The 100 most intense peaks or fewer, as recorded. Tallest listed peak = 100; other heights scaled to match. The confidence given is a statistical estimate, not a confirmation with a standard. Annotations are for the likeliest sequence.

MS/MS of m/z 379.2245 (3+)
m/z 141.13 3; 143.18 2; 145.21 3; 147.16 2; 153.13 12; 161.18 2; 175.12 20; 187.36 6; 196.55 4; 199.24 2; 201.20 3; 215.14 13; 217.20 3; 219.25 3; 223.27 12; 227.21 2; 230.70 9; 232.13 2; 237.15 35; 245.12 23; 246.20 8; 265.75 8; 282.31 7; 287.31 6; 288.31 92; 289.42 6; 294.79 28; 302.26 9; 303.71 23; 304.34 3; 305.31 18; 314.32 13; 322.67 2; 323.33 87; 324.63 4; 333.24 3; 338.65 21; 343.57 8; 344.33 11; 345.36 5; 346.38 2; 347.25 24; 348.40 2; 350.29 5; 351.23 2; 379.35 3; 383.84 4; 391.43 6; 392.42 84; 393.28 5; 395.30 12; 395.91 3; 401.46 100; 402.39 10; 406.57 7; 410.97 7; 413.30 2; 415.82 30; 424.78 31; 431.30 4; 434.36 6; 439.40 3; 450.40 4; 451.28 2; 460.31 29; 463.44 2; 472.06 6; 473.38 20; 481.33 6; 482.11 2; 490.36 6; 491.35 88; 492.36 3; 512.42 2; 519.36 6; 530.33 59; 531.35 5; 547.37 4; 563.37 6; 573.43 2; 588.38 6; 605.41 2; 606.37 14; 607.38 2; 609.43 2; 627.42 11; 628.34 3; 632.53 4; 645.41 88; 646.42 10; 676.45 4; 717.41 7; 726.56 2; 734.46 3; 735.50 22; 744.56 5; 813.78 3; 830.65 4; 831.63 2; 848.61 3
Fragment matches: {"175.12": "y1 +R", "288.31": "y2 +L", "401.46": "y3 +I", "530.33": "y4 +E", "645.41": "y5 +D", "323.33": "y5^2+", "744.56": "y6 +V", "392.42": "b1 +(+304.21)-S", "491.35": "b2 +V", "606.37": "b3 +D", "735.50": "b4 +E", "848.61": "b5 +I", "424.78": "b5^2+", "627.42": "y5-H2O", "314.32": "y5-H2O^2+", "473.38": "b2-H2O", "415.82": "b5-H2O^2+", "393.28": "b1 13C", "402.39": "y3 13C", "492.36": "b2 13C", "531.35": "y4 13C", "607.38": "b3 13C", "628.34": "y5-H2O 13C", "646.42": "y5 13C"}
Candidates, best first:
#1 (+304.21)-SVDEILR, 0.99
Chemical formula: C42[13C]7H86N13[15N]O16; Calculated mass: 1134.6551 Da; Precursor error: -3.1 ppm; Explained intensity: 61%; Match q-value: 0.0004; Observed mass: 1134.652 Da; Order not fixed by the main ion series: none

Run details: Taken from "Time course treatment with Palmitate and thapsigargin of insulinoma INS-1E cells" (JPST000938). Source species: Rattus rattus. Sample details: material: INS-1E insulinoma cells; strain: INS-1E. The peptides come from proteins digested with trypsin. The instrument in this experiment was LTQ Orbitrap Velos; ions were fragmented by CID. MS2 resolution: low (0.5 m/z tolerance).